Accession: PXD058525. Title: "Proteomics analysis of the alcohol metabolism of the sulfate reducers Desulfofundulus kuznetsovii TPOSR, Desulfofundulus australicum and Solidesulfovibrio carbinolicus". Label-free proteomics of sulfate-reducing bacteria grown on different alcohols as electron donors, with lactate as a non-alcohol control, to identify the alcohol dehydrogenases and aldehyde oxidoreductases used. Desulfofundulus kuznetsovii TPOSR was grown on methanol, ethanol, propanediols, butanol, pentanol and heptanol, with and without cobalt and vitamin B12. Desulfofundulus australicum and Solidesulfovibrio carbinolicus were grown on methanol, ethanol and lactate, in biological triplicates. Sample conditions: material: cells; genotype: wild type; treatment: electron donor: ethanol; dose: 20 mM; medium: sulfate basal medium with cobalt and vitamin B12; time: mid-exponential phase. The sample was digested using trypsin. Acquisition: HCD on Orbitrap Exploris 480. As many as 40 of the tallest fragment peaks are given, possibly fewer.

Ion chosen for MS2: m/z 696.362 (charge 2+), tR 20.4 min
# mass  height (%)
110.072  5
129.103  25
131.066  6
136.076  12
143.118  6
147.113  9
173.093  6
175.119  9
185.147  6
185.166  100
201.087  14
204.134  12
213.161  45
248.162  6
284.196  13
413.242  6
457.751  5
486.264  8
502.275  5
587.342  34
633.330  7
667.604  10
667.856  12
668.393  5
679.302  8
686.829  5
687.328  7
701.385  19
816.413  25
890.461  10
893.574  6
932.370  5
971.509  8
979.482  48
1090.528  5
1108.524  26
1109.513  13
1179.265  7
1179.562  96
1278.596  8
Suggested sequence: LVAEYDNPELTK
Probability correct: 0.99
Competing matches: none
Modified residues: none; Molecular formula: C62H98N14O22; Calculated mass: 1390.6980 Da; Protein match: Octaprenyl-diphosphate synthase (C3Y92_04065, A0A4P6HYN6); Location: 120-131; Precursor neutral mass: 1390.709 Da; Order not shown by the fragments: L1-V2, P8-L10
Fragment assignments: a2 185.166 | y10 1179.562 | y8 979.482 | b2 213.161 | y5 587.342 | y9 1108.524 | y7 816.413 | y1-H2O 129.103 | y6 701.385 | AE internal 201.087 | b3 284.196 | Y immonium 136.076 | y1 147.113 | b4 413.242 | AE-CO internal 173.093 | y2 248.162